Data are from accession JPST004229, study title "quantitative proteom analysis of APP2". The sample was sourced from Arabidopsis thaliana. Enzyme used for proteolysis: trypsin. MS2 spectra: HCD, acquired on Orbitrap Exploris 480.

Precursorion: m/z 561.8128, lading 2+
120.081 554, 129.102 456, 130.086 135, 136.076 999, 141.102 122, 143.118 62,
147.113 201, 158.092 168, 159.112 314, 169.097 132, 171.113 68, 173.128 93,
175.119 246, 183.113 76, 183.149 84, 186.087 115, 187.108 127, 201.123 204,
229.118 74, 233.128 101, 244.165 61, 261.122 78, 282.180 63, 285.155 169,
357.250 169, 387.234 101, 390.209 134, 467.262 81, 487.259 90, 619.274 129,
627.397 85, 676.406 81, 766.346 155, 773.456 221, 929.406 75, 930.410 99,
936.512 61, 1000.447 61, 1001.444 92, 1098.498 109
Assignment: SVYPTAFPLK
Match probability: 0.99
Next best: none in contention
Modified residues: none
Cleavages seen: 5 of 9
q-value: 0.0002
Residues the ladder does not order: S1-V2, T5-F7, P8-L9
Matched peaks: 136.076 Imm-Y, 120.081 Imm-F, 129.102 y1-H2O, 159.112 a2, 773.456 y7, 147.113 y1, 357.250 y3, 130.086 y1-NH3, 169.097 b2-H2O, 187.108 b2, 233.128 internal YP-CO, 387.234 y7 2+, 676.406 y6, 261.122 internal YP, 936.512 y8